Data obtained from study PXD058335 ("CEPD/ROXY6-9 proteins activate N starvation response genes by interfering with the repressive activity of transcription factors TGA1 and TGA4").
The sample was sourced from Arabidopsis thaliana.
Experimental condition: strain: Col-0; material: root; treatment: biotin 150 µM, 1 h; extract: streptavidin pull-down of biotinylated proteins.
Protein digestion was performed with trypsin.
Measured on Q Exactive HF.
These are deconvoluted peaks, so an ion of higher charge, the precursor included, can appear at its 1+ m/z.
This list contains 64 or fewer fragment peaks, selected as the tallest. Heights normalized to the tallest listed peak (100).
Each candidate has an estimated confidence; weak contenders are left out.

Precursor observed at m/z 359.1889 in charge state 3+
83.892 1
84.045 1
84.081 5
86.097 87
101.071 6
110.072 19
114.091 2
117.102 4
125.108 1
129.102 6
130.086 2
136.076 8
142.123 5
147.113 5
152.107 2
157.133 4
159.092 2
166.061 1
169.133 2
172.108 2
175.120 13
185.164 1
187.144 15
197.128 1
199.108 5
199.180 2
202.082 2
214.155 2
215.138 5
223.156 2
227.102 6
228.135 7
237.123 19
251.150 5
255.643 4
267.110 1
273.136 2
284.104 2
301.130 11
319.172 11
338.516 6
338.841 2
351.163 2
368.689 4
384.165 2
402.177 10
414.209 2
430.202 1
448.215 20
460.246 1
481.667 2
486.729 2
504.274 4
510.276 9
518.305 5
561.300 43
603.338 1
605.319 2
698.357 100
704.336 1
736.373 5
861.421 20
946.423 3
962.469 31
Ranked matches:
- LTYHLEGSR (99%)
Mods: none
Molecular formula: C47H74N14O15
Mass error: -0.9 ppm
Cleavages seen: 7 of 8
Order not shown by the fragments: G7-S8
Interpreted peaks: 84.05 (E-H2O immonium), 86.10 (L/I immonium), 110.07 (H immonium), 136.08 (Y immonium), 175.12 (y1), 187.14 (a2), 197.13 (b2-H2O), 215.14 (b2), 223.16 (internal HL-CO), 251.15 (internal HL), 273.14 (internal YH-CO), 301.13 (internal YH), 319.17 (y3), 384.17 (internal TYH-H2O), 402.18 (internal TYH), 430.20 (y4-H2O), 448.22 (y4), 561.30 (y5), 698.36 (y6), 861.42 (y7), 962.47 (y8)